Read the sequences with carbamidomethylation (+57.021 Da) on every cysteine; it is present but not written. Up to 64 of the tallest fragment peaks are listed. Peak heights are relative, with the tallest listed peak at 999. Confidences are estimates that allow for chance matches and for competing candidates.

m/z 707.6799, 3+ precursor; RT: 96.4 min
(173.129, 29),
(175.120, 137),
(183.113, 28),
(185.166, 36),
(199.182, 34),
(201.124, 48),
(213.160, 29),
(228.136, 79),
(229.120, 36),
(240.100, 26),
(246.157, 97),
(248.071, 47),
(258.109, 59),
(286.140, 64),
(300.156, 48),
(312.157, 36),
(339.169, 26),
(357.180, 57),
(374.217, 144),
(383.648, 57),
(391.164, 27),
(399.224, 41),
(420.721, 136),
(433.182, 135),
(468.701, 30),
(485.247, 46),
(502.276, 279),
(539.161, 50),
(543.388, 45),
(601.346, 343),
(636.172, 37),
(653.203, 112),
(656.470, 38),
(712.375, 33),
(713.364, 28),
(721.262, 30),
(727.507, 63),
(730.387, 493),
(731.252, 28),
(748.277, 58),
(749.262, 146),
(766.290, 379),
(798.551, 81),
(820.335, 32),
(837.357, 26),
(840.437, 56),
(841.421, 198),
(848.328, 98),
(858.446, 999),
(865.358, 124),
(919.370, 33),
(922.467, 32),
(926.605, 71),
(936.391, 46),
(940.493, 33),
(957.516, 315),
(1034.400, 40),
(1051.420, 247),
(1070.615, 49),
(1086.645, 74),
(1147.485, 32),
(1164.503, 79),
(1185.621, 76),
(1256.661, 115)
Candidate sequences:
1) SCQM(diox)NLVADLVQEVQQAR 0.90
Elemental formula: C85H145N27O32S2
Error: +8.9 ppm
Share of listed intensity explained: 86%
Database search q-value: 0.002
Source protein: FAS-associated death domain protein (FADD, Q13158)
Position in protein: 167-184
Taxon: Homo sapiens
Observed mass: 2120.018 Da
Residues whose order the peaks leave open: S1-C2, Q3-M4
Matched peaks: y1 = 175.120, int. LV-CO = 185.166, int. DL-CO = 201.124, int. LV = 213.160, int. NL = 228.136, int. DL = 229.120, int. QE-H2O = 240.100, y2 = 246.157, b2 = 248.071, int. QE = 258.109, int. VAD = 286.140, int. ADL = 300.156, y6-NH3 2+ = 357.180, y3 = 374.217, int. M(diox)NL = 391.164, int. LVAD = 399.224, y7-H2O 2+ = 420.721, y4-NH3 = 485.247, y4 = 502.276, b4 = 539.161, y5 = 601.346, b5-NH3 = 636.172, b5 = 653.203, y6-H2O = 712.375, y6-NH3 = 713.364, y6 = 730.387, b6-H2O = 748.277, b6-NH3 = 749.262, b6 = 766.290, a7 = 837.357, y7-H2O = 840.437, y7-NH3 = 841.421, b7-NH3 = 848.328, y7 = 858.446, b7 = 865.358, b8-NH3 = 919.370, b8 = 936.391, y8-NH3 = 940.493, y8 = 957.516, b9-NH3 = 1034.400, b9 = 1051.420, b10-NH3 = 1147.485, b10 = 1164.503, y10 = 1185.621, y11 = 1256.661

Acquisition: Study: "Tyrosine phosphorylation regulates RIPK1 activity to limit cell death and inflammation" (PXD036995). In terms of species, the sample is from Homo sapiens. Conditions of this sample: strain: HEK293T; material: cells; genotype: overexpression of Flag-tagged human RIPK1; treatment: anti-Flag pull-down of Flag-RIPK1; extract: anti-Flag immunoprecipitate, in-gel tryptic digest. Cleavage enzyme: trypsin. MS instrument: Orbitrap Fusion | fragmentation: HCD.